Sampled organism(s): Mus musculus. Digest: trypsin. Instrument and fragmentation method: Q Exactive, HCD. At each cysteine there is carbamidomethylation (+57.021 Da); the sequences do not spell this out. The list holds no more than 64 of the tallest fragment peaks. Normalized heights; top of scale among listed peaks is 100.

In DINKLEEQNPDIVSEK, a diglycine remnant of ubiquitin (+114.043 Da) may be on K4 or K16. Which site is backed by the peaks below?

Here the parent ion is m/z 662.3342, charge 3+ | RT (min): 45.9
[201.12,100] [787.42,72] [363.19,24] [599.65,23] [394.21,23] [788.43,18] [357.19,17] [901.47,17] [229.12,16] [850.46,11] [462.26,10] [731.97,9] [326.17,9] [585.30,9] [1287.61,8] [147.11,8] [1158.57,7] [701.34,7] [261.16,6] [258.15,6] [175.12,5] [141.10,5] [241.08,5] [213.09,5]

It sits on K4: DINK[+114.0429]LEEQNPDIVSEK. The observation of y3 at 363.19, y7(2+) at 394.21 and y7 at 787.42 is consistent with K4 and inconsistent with K16.

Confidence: 99%
Marked peaks: 201.12 [a2], 787.42 [y7], 363.19 [y3], 394.21 [y7(2+)], 357.19 [internal-NK[+114.0429]], 901.47 [y8], 229.12 [b2], 462.26 [y4], 326.17 [internal-PDI], 585.30 [b4], 1287.61 [y11], 147.11 [y1], 1158.57 [y10], 258.15 [y2-H2O], 213.09 [internal-PD]